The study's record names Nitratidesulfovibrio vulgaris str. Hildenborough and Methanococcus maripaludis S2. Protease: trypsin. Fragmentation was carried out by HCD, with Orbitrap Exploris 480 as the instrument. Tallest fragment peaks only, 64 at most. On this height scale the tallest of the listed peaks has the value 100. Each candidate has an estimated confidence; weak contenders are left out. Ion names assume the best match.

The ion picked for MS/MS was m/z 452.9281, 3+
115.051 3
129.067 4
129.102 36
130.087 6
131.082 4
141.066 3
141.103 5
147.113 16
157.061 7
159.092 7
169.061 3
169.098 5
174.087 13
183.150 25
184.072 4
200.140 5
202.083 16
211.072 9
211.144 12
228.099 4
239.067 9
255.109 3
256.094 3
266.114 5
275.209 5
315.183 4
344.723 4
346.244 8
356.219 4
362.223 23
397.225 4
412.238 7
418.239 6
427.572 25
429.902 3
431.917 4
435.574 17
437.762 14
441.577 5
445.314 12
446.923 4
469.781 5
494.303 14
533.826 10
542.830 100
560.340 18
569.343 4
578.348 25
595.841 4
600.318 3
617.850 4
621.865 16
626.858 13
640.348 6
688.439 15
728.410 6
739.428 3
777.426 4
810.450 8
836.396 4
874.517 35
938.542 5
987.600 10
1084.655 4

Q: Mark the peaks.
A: y1 (147.113) | y2 (275.209) | y3 (346.244) | y4 (445.314) | y5 (560.340) | y6 (688.439) | y6^2+ (344.723) | y7 (874.517) | y7^2+ (437.762) | y8 (987.600) | y8^2+ (494.303) | y9 (1084.655) | y9^2+ (542.830) | y9^3+ (362.223) | y10^2+ (578.348) | y11^2+ (621.865) | b2 (202.083) | y1-H2O (129.102) | y1-NH3 (130.087) | y9-H2O^2+ (533.826) | y10-H2O^2+ (569.343) | b2-H2O (184.072) | b3-H2O (255.109) | b3-NH3 (256.094) | a2 (174.087) | precursor-H2O^3+ (446.923) | internal-AP-CO (141.103) | internal-AP (169.098) | internal-PI-CO (183.150) | internal-AK (200.140) | internal-PI (211.144) | internal-WK (315.183) | internal-PIW (397.225) | internal-PIWKD (640.348) | imm(W) (159.092)

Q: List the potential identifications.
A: NSAPIWKDVAKK (confidence 99%)